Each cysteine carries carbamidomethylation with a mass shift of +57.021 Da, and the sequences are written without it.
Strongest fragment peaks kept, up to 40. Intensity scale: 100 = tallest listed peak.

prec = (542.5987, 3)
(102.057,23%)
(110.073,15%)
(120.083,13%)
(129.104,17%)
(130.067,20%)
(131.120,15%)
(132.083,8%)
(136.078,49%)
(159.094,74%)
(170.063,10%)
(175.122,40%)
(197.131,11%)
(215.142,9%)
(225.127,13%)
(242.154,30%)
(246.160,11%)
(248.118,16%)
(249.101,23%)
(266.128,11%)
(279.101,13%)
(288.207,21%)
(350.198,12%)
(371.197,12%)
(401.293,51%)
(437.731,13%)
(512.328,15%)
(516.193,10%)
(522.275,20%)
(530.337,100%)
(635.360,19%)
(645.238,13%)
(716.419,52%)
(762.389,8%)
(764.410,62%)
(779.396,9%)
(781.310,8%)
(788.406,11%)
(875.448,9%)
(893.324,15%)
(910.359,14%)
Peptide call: QHPCGSNEWEIIR
Confidence: secure
Lower-ranked matches: none close
Modified residues: only the fixed ones | Formula: C69H104N22O22S | Calculated mass: 1624.7416 Da | Error: +20.1 ppm | Share of listed intensity explained: 56% | Backbone bonds with an ion: 7 of 12 | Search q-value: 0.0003 | Organism: Brochothrix thermosphacta | Observed mass: 1624.774 Da
Fragment ions: y_1 at 175.122; y_2 at 288.207; y_3 at 401.293; y_4 at 530.337; y_5 at 716.419; b_2 at 266.128; b_7 at 781.310; b_8 at 910.359; y_4-H2O at 512.328; y_5-NH3^2+ at 350.198; b_2-H2O at 248.118; b_2-NH3 at 249.101; internal PCGSN at 516.193; internal PCGSNE at 645.238; immonium E at 102.057; immonium H at 110.073; immonium W at 159.094

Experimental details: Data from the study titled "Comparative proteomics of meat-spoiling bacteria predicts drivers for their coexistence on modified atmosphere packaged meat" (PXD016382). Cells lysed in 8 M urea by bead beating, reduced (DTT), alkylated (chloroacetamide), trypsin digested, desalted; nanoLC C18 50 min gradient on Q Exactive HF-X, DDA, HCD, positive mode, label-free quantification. Recorded for this sample: material: bacterial cells; medium: meat simulation medium; time: exponential growth phase. Digest: trypsin. Instrument: Q Exactive HF-X, HCD.